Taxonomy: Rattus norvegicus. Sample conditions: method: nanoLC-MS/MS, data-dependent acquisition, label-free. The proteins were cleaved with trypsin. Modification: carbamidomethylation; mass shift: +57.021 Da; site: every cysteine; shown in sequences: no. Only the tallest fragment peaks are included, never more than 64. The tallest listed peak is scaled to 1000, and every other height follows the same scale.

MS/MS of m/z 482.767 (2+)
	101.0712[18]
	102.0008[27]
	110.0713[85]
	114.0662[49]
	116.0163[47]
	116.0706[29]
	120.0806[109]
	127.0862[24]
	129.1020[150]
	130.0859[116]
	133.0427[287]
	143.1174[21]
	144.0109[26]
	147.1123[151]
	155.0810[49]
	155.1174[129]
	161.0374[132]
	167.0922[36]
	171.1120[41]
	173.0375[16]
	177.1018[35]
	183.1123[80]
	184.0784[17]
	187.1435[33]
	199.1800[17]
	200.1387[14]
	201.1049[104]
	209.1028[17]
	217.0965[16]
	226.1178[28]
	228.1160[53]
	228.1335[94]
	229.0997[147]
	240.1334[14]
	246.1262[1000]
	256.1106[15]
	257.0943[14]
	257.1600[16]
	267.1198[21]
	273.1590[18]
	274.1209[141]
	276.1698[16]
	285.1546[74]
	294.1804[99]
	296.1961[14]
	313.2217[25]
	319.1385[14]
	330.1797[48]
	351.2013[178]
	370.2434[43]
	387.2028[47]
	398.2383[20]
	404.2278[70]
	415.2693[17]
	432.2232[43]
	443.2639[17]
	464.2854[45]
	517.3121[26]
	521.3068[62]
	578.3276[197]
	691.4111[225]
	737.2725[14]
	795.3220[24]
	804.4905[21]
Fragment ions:
120.0806: imm F
129.1020: y1-H2O
130.0859: y1-NH3
133.0427: a1
143.1174: internal-LG-CO
147.1123: y1
171.1120: internal-LG
228.1335: internal-LGG
246.1262: a2
256.1106: b2-H2O
274.1209: b2
276.1698: y2-H2O
285.1546: internal-GGLG
294.1804: y2
351.2013: y3
387.2028: b3
464.2854: y4
521.3068: y5
578.3276: y6
691.4111: y7
804.4905: y8
Top candidate: CLLGGLGFK
Confidence: confident
Modifications: only the fixed ones | Formula: C44H73N11O11S | Bonds covered: 8 of 8